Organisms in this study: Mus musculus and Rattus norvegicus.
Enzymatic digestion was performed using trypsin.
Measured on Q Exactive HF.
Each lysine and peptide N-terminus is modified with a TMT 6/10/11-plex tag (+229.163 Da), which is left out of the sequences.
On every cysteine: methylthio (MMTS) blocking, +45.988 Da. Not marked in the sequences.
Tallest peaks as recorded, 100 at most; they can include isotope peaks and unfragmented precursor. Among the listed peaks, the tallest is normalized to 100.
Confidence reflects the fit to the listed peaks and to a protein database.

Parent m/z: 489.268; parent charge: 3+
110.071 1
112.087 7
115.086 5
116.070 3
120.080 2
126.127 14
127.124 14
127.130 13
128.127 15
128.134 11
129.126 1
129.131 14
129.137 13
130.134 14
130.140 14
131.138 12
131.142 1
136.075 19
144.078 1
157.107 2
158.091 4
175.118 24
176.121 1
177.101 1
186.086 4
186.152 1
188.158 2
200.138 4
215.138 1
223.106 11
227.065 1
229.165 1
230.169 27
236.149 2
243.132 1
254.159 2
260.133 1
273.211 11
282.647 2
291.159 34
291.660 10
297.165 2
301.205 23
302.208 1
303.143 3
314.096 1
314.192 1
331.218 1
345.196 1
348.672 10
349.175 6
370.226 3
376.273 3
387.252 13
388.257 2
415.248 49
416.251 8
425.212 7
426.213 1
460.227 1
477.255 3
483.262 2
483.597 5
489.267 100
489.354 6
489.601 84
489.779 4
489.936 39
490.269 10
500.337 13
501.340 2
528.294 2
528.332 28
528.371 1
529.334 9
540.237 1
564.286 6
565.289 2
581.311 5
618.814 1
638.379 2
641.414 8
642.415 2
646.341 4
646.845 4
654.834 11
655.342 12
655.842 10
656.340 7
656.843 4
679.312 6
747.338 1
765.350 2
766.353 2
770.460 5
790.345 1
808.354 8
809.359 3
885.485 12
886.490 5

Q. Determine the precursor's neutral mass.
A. The neutral mass is 1464.782 Da, from (m/z − 1.00728) × 3.

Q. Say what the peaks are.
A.
* 175.118 = y1 +R
* 331.218 = y2 +R
* 581.311 = y4 +SY
* 291.159 = y4^2
* 348.672 = y5^2 +D
* 301.205 = b1 +A
* 415.248 = b2 +N
* 528.332 = b3 +I
* 641.414 = b4 +L
* 770.460 = b5 +E
* 885.485 = b6 +D
* 646.341 = b9^2 +SYR
* 157.107 = y1-H2O
* 158.091 = y1-NH3
* 314.192 = y2-NH3
* 477.255 = y3-NH3
* 564.286 = y4-NH3
* 282.647 = y4-NH3^2
* 679.312 = y5-NH3
* 808.354 = y6-NH3
* 273.211 = a1
* 387.252 = a2
* 500.337 = a3
* 483.262 = parent-H2O^3
* 489.267 = parent^3
* 215.138 = internal LE-CO
* 243.132 = internal LE
* 112.087 = immonium R-NH3
* 136.075 = immonium Y
* 230.169 = whole tag
* 126.127 = reporter
* 127.124 = reporter
* 127.130 = reporter
* 128.127 = reporter
* 128.134 = reporter
* 129.126 = reporter
* 129.131 = reporter
* 129.137 = reporter
* 130.134 = reporter
* 130.140 = reporter
* 131.138 = reporter
* 131.142 = reporter
* 176.121 = y1 iso1
* 291.660 = y4^2 iso1
* 302.208 = b1 iso1
* 349.175 = y5^2 iso1
* 388.257 = a2 iso1
* 416.251 = b2 iso1
* 489.601 = parent^3 iso1
* 489.936 = parent^3 iso2
* 490.269 = parent^3 iso3
* 501.340 = a3 iso1
* 529.334 = b3 iso1
* 565.289 = y4-NH3 iso1
* 642.415 = b4 iso1
* 646.845 = b9^2 iso1
* 809.359 = y6-NH3 iso1
* 886.490 = b6 iso1

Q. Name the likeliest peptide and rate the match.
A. ANILEDSYRR
Match confidence: 0.99
Not ruled out: none in contention

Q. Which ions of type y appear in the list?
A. y1, y2, y4 and y5.

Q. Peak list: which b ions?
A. b1, b2, b3, b4, b5, b6 and b9.

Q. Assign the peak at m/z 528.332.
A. The peak at m/z 528.332 belongs to b3, i.e. the first 3 residues (ANI), charge 1+.

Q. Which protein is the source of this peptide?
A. E3 ubiquitin-protein ligase NEDD4 (Nedd4, P46935, Mus musculus), residues 537 to 546 (shared; other genes: 2).